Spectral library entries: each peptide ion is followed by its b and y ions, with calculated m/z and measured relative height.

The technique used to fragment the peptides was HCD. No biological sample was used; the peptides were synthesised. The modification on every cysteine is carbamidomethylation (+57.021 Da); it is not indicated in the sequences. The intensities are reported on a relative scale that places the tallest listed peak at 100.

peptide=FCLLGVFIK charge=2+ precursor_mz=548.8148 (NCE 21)
147.113	8	y1
260.197	3	y2
308.106	76	b2
407.265	10	y3
421.190	31	b3
475.281	15	y8^2
506.334	2	y4
534.274	11	b4
563.355	40	y5
591.296	1	b5
676.439	46	y6
690.364	4	b6
789.523	100	y7
837.433	4	b7
949.554	13	y8

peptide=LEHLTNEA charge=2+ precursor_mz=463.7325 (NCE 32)
219.098	3	y2
243.134	4	b2
297.666	4	b5^2
354.687	8	b6^2
380.193	100	b3
419.209	4	b7^2
493.277	34	b4
594.325	30	b5
684.331	3	y6
708.367	39	b6
837.410	16	b7

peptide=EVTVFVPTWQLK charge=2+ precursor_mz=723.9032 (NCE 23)
147.113	2	y1
229.118	11	b2
260.197	2	y2
330.166	16	b3
388.255	2	y3
429.234	15	b4
509.790	2	y8^2
574.335	2	y4
576.303	16	b5
609.848	6	y10^2
675.371	16	b6
772.424	100	b7
871.504	33	y7
1018.572	63	y8
1117.641	11	y9
1218.688	13	y10

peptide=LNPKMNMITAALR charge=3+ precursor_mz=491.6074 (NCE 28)
175.119	9	y1
228.134	28	b2
266.166	4	y5^2
288.203	2	y2
359.240	24	y3
415.207	3	b7^2
430.277	21	y4
531.325	100	y5
557.791	1	b10^2
574.818	8	y10^2
623.344	71	y11^2
644.409	14	y6
680.365	9	y12^2
698.365	7	b6
775.449	3	y7
829.406	19	b7
889.492	5	y8
942.490	1	b8
1020.533	10	y9

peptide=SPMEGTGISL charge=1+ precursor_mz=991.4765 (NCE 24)
445.175	12	b4
502.197	8	b5
547.309	12	y6
603.244	17	b6
660.266	20	b7
676.351	13	y7
773.350	100	b8
807.392	6	y8
860.382	30	b9
904.444	5	y9

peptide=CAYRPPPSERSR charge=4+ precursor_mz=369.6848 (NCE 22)
209.630	2	y3^2
232.075	5	b2
276.123	7	b4^2
309.167	6	y8^3
317.667	2	y5^2
324.650	2	b5^2
361.200	12	y9^3
366.193	32	y6^2
414.720	19	y7^2
415.555	100	y10^3
439.234	76	y11^3
463.246	24	y8^2
551.240	2	b4

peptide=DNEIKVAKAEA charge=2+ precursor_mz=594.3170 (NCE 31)
219.098	12	y2
230.077	54	b2
290.135	12	y3
359.120	100	b3
415.261	4	y8^2
418.230	15	y4
472.204	23	b4
479.782	8	y9^2
485.272	15	b9^2
489.267	27	y5
536.803	31	y10^2
549.793	35	b10^2
588.335	35	y6
699.367	15	b6
716.430	54	y7
770.404	19	b7
829.514	23	y8
898.499	8	b8
958.557	8	y9
969.536	12	b9

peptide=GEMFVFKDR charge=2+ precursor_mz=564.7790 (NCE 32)
175.119	23	y1
187.071	34	b2
283.158	2	y4^2
290.146	7	y2
318.112	34	b3
332.692	6	y5^2
406.227	26	y6^2
418.241	16	y3
465.180	11	b4
471.747	37	y7^2
536.268	7	y8^2
565.309	100	y4
664.378	71	y5
811.446	55	y6
942.487	26	y7
954.439	2	b8

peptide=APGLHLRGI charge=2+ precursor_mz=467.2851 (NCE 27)
132.102	2	y1
169.097	7	b2
226.119	7	b3
298.187	7	y5^2
339.203	5	b4
345.224	3	y3
354.729	3	y6^2
373.227	3	b7^2
383.240	18	y7^2
401.738	2	b8^2
431.767	100	y8^2
476.262	3	b5
595.367	31	y5
708.452	6	y6
765.473	32	y7
862.526	5	y8

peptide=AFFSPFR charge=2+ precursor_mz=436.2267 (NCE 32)
175.119	11	y1
219.113	18	b2
322.187	2	y2
366.181	1	b3
419.240	26	y3
506.272	43	y4
653.341	100	y5
800.409	3	y6

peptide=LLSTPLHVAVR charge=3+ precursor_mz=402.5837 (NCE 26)
175.119	5	y1
227.175	11	b2
274.187	2	y2
291.180	31	y5^2
345.224	10	y3
347.722	6	y6^2
396.248	100	y7^2
444.293	18	y4
446.772	15	y8^2
490.288	22	y9^2
546.830	11	y10^2
581.352	30	y5
694.436	8	y6
791.489	41	y7
892.536	2	y8
979.568	1	y9

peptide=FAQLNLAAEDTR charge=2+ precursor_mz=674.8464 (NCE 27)
175.119	4	y1
219.113	25	b2
276.167	52	y2
347.171	72	b3
391.194	11	y3
460.255	13	b4
520.236	17	y4
565.794	11	y10^2
574.298	10	b5
591.273	51	y5
601.312	3	y11^2
662.310	100	y6
687.382	11	b6
758.420	4	b7
775.394	37	y7
829.457	1	b8
889.437	74	y8
1002.521	44	y9
1130.580	9	y10
1201.617	2	y11

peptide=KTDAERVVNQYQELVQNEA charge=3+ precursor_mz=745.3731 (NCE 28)
173.092	1	b3^2
219.098	5	y2
333.140	15	y3
345.177	4	b3
450.251	4	b8^2
461.199	14	y4
560.267	3	y5
571.302	12	b10^2
652.833	14	b11^2
673.352	5	y6
701.358	2	b6
716.863	27	b12^2
781.384	100	b13^2
800.426	2	b7
837.926	99	b14^2
887.460	72	b15^2
899.495	7	b8
951.489	28	b16^2
1008.511	9	b17^2
1013.537	4	b9
1141.596	7	b10
1304.659	2	b11

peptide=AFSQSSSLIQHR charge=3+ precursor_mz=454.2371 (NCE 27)
175.119	13	y1
219.113	32	b2
277.164	6	y4^2
306.145	4	b3
312.178	18	y2
377.222	4	y6^2
420.738	6	y7^2
440.236	38	y3
464.254	35	y8^2
528.283	11	y9^2
553.320	25	y4
571.799	100	y10^2
645.333	10	y11^2
666.405	13	y5
753.437	17	y6
840.469	14	y7
927.501	40	y8